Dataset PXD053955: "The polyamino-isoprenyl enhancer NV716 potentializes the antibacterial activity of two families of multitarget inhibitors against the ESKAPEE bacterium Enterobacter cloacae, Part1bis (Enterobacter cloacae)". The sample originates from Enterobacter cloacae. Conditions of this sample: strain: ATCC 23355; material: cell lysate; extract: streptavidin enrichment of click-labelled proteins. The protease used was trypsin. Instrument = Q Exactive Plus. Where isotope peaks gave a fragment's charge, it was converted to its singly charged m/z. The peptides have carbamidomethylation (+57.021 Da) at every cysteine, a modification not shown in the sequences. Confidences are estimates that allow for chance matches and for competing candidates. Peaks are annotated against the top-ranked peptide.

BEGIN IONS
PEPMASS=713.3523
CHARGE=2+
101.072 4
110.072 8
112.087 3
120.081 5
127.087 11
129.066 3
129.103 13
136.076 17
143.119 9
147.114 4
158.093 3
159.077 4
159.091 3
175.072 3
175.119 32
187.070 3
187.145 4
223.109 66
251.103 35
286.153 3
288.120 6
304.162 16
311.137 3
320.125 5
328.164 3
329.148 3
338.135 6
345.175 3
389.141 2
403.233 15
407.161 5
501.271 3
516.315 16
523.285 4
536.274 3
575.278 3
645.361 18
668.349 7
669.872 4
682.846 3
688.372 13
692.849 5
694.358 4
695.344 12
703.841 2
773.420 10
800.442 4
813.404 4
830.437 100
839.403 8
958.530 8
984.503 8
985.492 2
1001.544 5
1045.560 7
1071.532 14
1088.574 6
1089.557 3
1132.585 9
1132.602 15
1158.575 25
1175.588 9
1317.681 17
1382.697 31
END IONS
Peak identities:
175.119  y1
304.162  y2
403.233  y3
516.315  y4
645.361  y5
773.420  y6
830.437  y7
1001.544  y8
501.271  y8^2
1088.574  y9
1175.588  y10
251.103  b2
338.135  b3
158.093  y1-NH3
286.153  y2-H2O
813.404  y7-NH3
984.503  y8-NH3
1071.532  y9-NH3
536.274  y9-NH3^2
1158.575  y10-NH3
320.125  b3-H2O
407.161  b4-H2O
223.109  a2
175.072  int. SS
101.072  imm. Q
112.087  imm. R-NH3
136.076  imm. Y
Peptide candidates:
1. SYSSK[+43.0058]GQELVER - fairly high, 90%
Elemental formula: C59H96N18O23
Calculated monoisotopic mass: 1424.6896 Da
Intensity explained: 64%
Measured neutral mass: 1424.690 Da